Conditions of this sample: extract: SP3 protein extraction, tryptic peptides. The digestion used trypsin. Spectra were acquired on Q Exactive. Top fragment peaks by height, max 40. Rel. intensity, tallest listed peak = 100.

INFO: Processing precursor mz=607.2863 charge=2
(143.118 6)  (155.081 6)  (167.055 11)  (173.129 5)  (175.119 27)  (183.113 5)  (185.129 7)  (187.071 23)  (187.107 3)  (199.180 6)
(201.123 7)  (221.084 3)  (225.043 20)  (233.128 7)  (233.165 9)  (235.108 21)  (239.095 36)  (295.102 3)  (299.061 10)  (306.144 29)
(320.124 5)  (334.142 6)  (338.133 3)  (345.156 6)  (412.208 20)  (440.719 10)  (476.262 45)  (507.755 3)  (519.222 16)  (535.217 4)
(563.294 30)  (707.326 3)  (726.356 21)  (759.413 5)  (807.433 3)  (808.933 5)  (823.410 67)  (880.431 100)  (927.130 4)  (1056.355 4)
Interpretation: ADFGPYSPGFR
Reliability: 99%
Formula: C57H76N14O16 | Theoretical neutral mass: 1212.5564 Da | Error: +1.4 ppm | Matched intensity: 65%
Fragment assignments: y1 at 175.119, y4 at 476.262, y5 at 563.294, y6 at 726.356, y7 at 823.410, y7²⁺ at 412.208, y8 at 880.431, y8²⁺ at 440.719, b2 at 187.071, b3 at 334.142, a3 at 306.144, internal GP at 155.081, internal DFG at 320.124